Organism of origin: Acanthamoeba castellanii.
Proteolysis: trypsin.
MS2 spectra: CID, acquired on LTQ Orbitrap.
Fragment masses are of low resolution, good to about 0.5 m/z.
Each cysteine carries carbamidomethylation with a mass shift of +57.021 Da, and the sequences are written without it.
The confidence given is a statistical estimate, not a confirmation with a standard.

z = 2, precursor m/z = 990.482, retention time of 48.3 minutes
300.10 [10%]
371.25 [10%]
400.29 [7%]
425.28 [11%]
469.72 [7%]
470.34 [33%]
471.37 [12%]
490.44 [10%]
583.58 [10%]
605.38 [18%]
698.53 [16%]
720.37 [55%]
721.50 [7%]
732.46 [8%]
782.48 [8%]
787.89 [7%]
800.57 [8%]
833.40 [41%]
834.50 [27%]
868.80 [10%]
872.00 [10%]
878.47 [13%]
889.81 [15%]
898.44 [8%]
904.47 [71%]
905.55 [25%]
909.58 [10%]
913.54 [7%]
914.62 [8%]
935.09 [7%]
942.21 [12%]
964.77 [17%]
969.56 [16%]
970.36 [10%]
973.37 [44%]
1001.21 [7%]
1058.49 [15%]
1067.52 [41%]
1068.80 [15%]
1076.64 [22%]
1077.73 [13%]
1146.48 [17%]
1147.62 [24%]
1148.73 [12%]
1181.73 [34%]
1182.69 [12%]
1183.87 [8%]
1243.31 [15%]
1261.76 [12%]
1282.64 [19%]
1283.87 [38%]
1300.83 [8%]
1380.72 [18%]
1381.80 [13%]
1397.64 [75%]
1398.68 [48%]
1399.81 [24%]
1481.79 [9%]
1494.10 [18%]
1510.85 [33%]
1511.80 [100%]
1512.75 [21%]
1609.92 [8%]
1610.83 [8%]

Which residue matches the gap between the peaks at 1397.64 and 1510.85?
The peaks are 113.21 apart, matching leucine or isoleucine (L/I) with residue mass 113.08.

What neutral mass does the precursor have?
First m/z − 1.00728, then × 2: 1978.949 Da.

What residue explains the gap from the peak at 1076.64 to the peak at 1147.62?
Difference 70.98, in line with alanine (A) (residue mass 71.04).

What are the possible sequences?
LADAVIDTNYALDDSLDR
Conf.: 99%

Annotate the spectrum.
300.10  b3
371.25  b4
470.34  b5
471.37  b5 M+1
490.44  y4
605.38  y5
698.53  b7
720.37  y6
721.50  y6 M+1
782.48  b8-NH3
833.40  y7
834.50  y7 M+1
898.44  y16^2+
904.47  y8
905.55  y8 M+1
913.54  b9
1058.49  b10-H2O
1067.52  y9
1076.64  b10
1077.73  b10 M+1
1147.62  b11
1148.73  b11 M+1
1181.73  y10
1182.69  y10 M+1
1282.64  y11
1380.72  y12-NH3
1381.80  y12-NH3 M+1
1397.64  y12
1398.68  y12 M+1
1510.85  y13
1609.92  y14
1610.83  y14 M+1

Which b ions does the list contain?
b3, b4, b5, b7, b9, b10 and b11.

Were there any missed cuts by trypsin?
None.